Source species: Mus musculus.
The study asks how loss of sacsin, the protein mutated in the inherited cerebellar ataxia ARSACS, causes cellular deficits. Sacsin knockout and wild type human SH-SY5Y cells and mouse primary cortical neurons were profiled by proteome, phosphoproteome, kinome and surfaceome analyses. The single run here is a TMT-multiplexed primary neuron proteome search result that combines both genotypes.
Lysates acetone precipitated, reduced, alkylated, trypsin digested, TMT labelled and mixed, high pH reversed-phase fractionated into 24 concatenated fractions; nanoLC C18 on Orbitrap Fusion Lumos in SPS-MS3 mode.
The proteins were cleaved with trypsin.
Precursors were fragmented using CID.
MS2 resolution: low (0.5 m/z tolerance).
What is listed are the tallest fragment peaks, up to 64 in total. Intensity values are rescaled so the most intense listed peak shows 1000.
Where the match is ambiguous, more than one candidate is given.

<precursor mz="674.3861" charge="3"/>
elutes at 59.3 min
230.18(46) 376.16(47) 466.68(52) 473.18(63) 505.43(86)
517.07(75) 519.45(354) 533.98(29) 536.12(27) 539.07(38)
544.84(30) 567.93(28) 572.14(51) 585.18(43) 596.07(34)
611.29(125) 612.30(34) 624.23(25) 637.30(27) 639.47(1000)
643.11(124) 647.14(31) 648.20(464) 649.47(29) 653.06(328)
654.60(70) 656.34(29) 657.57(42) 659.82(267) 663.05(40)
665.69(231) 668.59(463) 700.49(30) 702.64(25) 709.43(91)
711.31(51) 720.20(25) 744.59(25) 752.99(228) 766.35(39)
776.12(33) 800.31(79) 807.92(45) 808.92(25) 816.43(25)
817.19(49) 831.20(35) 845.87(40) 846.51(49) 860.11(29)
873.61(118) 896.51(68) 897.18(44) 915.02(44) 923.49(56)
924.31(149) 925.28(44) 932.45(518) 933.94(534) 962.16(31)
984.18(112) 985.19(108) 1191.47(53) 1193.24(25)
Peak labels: 517.07 [b3], 519.45 [b5++], 611.29 [b7++], 659.82 [b8++], 668.59 [precursor-H2O+++], 709.43 [b9++], 752.99 [y11++], 766.35 [b10++], 800.31 [y7], 845.87 [y13++], 873.61 [b12++], 924.31 [b13++], 984.18 [y9]
Best candidate: (+229.16)-TGEYK(+229.16)PSPVNTLTR
ID confidence: 99%
Alternatives: none
Modified residues: a TMT 6/10/11-plex tag on the N-terminus and a TMT 6/10/11-plex tag on K5
Formula: C84[13C]8H151N21[15N]2O27
Calculated mass: 2020.1359 Da
Precursor mass error: +0.3 ppm
Share of listed intensity explained: 30%
Bond coverage: 9 of 13
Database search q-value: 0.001
Source protein: Protocadherin 7 (Pcdh7, A0A0A6YY83)
Protein positions: 1237-1250
Taxon: Mus musculus
Observed mass: 2020.136 Da
Stretches of unproven order: G2-E3, Y4-K5, P6-S7, T11-L12